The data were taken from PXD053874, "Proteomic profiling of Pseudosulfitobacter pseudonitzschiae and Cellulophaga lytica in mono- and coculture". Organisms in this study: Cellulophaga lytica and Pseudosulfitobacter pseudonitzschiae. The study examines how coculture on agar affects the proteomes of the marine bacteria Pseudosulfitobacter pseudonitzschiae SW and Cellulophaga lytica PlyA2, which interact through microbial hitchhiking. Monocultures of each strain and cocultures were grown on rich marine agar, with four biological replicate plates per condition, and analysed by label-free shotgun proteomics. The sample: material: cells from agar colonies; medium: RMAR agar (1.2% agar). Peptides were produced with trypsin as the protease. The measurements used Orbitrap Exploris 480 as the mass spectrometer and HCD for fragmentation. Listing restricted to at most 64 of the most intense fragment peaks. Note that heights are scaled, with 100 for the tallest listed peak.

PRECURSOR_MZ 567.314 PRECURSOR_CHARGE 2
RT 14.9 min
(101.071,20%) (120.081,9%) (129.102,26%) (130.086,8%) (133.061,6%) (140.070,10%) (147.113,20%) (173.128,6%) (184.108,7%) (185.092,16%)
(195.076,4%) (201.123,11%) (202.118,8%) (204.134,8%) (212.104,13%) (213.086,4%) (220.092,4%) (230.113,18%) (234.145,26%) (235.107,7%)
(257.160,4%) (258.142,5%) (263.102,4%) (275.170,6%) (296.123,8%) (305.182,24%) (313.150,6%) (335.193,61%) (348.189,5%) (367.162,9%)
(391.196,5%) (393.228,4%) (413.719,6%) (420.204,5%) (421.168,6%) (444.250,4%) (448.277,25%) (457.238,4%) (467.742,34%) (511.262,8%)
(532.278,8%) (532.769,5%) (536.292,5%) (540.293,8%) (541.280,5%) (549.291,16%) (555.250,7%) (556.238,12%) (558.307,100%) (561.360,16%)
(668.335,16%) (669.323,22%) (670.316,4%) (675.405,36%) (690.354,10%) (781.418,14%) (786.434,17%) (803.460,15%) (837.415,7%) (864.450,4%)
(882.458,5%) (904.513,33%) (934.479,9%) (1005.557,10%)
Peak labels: 101.071 = a1; 129.102 = y1-H2O; 130.086 = y1-NH3; 147.113 = y1; 202.118 = a2; 212.104 = b2-H2O; 213.086 = b2-NH3; 230.113 = b2; 234.145 = y2; 313.150 = b3-H2O; 335.193 = y3; 393.228 = y7-H2O^2; 444.250 = y8-NH3^2; 448.277 = y4; 457.238 = int(TQNL); 555.250 = b5-H2O; 556.238 = b5-NH3; 558.307 = parent-H2O^2; 561.360 = y5; 668.335 = b6-H2O; 669.323 = b6-NH3; 675.405 = y6; 781.418 = b7-H2O; 786.434 = y7-NH3; 803.460 = y7; 904.513 = y8; 1005.557 = y9
Best candidate: QTTQNLITSK
Assignment confidence: 0.99
Could also be: none
Mods: none
Chemical formula: C47H84N14O18
Theoretical neutral mass: 1132.6088 Da
Explained intensity: 64%
Bonds covered: 9 of 9
Order taken from the database: none